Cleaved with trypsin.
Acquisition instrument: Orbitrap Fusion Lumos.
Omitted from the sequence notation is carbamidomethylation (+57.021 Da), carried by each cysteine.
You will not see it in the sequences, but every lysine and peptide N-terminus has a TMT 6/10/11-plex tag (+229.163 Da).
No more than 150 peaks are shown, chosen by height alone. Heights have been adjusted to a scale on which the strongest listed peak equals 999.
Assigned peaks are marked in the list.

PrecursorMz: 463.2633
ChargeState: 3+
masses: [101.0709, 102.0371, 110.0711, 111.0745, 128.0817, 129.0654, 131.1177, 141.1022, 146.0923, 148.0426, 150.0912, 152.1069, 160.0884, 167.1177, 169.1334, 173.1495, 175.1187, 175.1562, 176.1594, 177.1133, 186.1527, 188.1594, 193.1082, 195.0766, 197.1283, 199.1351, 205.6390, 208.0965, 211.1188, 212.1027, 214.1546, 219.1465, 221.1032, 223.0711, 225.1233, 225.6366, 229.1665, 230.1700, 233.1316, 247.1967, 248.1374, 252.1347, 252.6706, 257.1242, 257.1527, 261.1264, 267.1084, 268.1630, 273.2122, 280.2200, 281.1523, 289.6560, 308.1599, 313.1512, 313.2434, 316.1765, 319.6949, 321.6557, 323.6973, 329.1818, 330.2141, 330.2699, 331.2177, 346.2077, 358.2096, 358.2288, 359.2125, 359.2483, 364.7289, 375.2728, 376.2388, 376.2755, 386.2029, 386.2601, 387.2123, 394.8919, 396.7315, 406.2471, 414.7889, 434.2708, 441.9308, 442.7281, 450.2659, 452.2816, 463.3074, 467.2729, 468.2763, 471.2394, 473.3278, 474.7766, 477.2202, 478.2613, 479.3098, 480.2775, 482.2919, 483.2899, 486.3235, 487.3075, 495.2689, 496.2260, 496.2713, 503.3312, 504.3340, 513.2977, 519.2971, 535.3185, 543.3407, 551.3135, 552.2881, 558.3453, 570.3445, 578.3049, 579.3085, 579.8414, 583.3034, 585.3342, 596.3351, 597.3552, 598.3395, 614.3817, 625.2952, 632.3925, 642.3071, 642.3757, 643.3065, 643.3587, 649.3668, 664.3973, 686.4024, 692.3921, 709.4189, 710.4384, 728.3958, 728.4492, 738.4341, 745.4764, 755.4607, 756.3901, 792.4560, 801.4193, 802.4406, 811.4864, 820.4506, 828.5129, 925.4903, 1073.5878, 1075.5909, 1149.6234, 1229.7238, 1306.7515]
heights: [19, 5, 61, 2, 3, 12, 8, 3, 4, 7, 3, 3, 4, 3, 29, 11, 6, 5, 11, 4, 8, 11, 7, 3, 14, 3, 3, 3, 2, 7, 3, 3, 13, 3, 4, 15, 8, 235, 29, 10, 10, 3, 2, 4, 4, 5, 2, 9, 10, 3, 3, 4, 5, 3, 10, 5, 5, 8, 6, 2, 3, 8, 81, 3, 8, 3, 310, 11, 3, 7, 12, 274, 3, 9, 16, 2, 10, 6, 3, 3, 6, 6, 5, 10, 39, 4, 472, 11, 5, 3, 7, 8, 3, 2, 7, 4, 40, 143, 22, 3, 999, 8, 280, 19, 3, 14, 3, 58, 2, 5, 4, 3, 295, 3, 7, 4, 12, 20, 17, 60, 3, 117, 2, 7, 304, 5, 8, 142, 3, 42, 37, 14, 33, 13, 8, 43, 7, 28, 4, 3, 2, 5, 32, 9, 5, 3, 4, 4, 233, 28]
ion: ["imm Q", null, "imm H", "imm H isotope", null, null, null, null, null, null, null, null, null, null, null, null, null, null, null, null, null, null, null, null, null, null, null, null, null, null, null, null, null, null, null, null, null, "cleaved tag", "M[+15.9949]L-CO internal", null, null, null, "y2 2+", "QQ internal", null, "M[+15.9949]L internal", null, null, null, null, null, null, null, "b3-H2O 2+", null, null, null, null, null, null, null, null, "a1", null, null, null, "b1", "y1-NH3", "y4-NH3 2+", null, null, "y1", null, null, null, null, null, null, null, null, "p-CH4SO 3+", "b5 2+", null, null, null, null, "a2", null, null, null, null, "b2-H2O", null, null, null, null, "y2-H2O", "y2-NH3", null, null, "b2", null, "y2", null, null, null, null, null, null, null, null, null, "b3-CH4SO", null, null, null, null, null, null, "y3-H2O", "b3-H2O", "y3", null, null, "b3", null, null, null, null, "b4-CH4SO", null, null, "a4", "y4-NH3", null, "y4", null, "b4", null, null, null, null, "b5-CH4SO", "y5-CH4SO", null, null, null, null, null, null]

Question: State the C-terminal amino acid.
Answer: The residue is lysine (K).

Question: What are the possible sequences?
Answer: {"EHM[+15.9949]LQQK": 0.99}

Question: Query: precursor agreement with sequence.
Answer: By calculation the m/z is 463.2638, which means an error of -1.0 ppm.

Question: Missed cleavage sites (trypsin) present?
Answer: Count: 0.

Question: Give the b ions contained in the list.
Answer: b1, b2, b3, b4 and b5.

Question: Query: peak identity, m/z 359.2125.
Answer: Peak at m/z 359.2125, assigned b1: the first residue (E), charge 1+.